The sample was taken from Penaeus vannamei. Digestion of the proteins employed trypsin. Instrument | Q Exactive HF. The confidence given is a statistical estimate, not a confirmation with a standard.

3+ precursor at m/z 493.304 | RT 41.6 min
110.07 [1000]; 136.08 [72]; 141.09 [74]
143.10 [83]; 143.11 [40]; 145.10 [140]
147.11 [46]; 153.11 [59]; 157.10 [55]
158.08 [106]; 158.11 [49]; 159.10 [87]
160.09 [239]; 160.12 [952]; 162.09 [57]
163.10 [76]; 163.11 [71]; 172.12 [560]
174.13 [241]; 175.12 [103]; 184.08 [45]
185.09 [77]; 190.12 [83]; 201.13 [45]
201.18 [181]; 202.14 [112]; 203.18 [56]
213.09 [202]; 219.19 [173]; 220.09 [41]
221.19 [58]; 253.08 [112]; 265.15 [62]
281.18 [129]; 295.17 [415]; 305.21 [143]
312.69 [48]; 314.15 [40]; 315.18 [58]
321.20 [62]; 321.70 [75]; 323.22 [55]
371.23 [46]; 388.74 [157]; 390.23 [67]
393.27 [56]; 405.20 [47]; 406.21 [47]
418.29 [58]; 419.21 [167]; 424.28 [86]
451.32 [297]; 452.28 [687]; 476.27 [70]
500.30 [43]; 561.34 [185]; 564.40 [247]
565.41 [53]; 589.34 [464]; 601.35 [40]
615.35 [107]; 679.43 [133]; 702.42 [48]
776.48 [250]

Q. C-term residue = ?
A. Lysine, written K.

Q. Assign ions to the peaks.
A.
| m/z | ion |
|---|---|
| 110.07 | imm. H |
| 185.09 | internal PD-CO |
| 213.09 | internal PD |
| 295.17 | b2²⁺ |
| 305.21 | cleaved tag |
| 388.74 | y4²⁺ |
| 424.28 | a1 |
| 451.32 | y1 |
| 452.28 | b1 |
| 561.34 | a2 |
| 564.40 | y2 |
| 589.34 | b2 |
| 679.43 | y3 |
| 702.42 | b3 |
| 776.48 | y4 |

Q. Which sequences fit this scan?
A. {"[+304.2054]-FHIPDLK[+304.2054]": 0.98}

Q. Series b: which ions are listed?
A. b1, b2 and b3.

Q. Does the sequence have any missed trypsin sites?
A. No, none.

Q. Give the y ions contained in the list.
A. y1, y2, y3 and y4.